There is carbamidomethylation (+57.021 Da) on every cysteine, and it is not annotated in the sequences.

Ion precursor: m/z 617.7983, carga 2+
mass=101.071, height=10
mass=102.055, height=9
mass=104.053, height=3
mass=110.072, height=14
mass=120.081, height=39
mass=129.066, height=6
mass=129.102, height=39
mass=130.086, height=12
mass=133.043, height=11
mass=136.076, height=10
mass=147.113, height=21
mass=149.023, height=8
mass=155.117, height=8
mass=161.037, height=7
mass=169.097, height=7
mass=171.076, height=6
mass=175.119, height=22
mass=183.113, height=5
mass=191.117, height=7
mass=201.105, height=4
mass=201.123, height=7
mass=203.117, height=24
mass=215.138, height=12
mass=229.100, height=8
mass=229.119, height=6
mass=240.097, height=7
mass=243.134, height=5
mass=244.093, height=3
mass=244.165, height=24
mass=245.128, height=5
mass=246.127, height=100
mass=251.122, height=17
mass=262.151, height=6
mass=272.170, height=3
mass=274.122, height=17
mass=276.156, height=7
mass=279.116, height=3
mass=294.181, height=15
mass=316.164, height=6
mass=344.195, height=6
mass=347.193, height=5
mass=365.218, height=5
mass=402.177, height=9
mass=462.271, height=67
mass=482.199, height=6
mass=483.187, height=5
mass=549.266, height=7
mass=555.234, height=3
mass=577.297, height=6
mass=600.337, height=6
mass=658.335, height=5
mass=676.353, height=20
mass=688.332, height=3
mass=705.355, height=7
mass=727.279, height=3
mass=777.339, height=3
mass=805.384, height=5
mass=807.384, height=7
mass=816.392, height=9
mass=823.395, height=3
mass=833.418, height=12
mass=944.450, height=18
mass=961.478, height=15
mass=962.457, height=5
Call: CIQQQDPAFK
ID confidence: 99%
Not ruled out: nothing close
PTMs: only the fixed ones
Error: +0.7 ppm
Protein match: EF-hand calcium-binding domain-containing protein 6 (EFCAB6, Q5THR3)
Protein's organism: Homo sapiens
Measured neutral mass: 1233.582 Da
Order taken from the database: C1-I2
What each peak is:
246.127	a2
462.271	y4
120.081	imm F
129.102	y1-H2O
147.113	y1
944.450	y8-NH3
274.122	b2
294.181	y2
961.478	y8
833.418	y7
130.086	y1-NH3
133.043	a1
101.071	imm Q
402.177	b3
816.392	y7-NH3
169.097	internal-PA
705.355	y6
577.297	y5
316.164	internal-PAF
365.218	y3
244.093	internal-QD
688.332	y6-NH3

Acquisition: The sample was prepared from Homo sapiens. The sample: material: ejaculated spermatozoa. The protease here was trypsin. Fragmentation was done with HCD.